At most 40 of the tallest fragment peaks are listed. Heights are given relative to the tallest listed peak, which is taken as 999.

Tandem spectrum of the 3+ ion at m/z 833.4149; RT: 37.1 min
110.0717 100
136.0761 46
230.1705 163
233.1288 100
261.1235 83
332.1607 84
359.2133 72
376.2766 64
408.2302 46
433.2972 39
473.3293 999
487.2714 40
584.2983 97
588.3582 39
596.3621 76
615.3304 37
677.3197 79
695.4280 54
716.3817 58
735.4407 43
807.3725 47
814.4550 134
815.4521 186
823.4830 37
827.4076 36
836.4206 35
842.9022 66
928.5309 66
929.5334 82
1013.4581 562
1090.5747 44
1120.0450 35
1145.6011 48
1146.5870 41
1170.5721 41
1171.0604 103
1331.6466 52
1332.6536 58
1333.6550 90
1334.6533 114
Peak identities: none made
Best hit: unassigned
Neutral mass: 2497.223 Da

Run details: The sample derives from Rattus norvegicus. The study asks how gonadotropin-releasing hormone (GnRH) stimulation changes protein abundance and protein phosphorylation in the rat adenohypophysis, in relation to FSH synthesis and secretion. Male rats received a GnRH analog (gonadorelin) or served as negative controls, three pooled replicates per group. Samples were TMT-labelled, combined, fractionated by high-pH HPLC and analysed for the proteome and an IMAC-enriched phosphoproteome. Recorded for this sample: material: adenohypophysis; multiplexed conditions: negative control and GnRH (gonadorelin) treated. The digest was prepared with trypsin. Fragmentation was carried out by HCD, with Q Exactive HF as the instrument.